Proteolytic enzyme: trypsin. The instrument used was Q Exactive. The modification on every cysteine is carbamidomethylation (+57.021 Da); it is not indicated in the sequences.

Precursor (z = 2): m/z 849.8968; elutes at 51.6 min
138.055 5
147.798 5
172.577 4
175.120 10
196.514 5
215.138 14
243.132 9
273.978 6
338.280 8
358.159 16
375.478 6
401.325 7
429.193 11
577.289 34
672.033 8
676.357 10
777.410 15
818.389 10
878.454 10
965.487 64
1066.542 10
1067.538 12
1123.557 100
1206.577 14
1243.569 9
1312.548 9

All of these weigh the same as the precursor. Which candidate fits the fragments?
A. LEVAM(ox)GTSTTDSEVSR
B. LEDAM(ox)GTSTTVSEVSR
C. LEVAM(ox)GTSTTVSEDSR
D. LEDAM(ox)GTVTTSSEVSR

B

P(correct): 99%
Identified fragments:
mz,ion
175.12,y1
215.14,a2
243.13,b2
358.16,b3
429.19,b4
577.29,y5
676.36,y6
777.41,y7
878.45,y8
965.49,y9
1066.54,y10
1067.54,y10 iso1
1123.56,y11